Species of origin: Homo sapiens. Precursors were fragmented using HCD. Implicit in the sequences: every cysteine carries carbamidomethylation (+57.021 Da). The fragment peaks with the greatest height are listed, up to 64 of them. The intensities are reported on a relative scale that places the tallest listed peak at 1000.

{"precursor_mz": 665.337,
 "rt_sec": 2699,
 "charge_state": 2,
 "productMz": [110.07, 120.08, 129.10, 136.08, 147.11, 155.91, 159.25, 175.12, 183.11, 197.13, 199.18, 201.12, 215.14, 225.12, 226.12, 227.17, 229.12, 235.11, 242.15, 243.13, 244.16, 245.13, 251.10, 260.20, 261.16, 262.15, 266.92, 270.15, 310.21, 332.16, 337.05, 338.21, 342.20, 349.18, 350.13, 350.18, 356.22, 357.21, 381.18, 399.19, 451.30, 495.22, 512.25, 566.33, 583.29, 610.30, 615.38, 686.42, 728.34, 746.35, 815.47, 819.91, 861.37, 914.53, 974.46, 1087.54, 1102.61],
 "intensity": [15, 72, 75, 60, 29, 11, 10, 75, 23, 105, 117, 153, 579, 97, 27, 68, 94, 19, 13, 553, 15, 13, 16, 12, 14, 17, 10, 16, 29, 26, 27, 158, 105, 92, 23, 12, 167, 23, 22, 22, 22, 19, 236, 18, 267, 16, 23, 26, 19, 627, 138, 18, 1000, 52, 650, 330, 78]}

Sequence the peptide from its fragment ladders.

Neutral mass 1328.659 Da (precursor m/z 665.337, 2+).

Start at 19.018 (water plus a proton) and follow the y series from the C-terminus:
y1 175.12: +156.10 = R
y2 262.15: +87.03 = S
y3 349.18: +87.03 = S
y4 512.25: +163.07 = Y
y5 583.29: +71.04 = A
y6 746.35: +163.06 = Y
y7 861.37: +115.02 = D
y8 974.46: +113.09 = L/I
y9 1087.54: +113.08 = L/I
Step from the last y ion to MH+: 242.13 = possibly E + L/I, or K + N (order not shown)

We read the b series from the N-terminus, starting from a proton (1.007):
b2 243.13: +242.12 = possibly E + L/I, or K + N (order not shown)
b3 356.22: +113.09 = L/I

Reading, N- to C-terminus: [242.12]LLDYAYSSR (unresolved stretches are given as masses). Any L could be I.

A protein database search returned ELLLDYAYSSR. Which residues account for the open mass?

EL accounts for the 242.12 gap (calc. 242.127).
The whole peptide comes to 1328.661 Da, against 1328.659 measured.

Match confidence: 0.99
Fragment matches: 175.12: y1; 262.15: y2; 349.18: y3; 512.25: y4; 583.29: y5; 746.35: y6; 861.37: y7; 974.46: y8; 1087.54: y9; 243.13: b2; 356.22: b3; 245.13: y2-NH3; 332.16: y3-NH3; 495.22: y4-NH3; 728.34: y6-H2O; 225.12: b2-H2O; 338.21: b3-H2O; 451.30: b4-H2O; 215.14: a2; 199.18: internal-LL-CO; 201.12: internal-LD-CO; 227.17: internal-LL; 229.12: internal-LD; 235.11: internal-YA; 251.10: internal-YS; 342.20: internal-LLD; 350.13: internal-DYA; 136.08: Imm-Y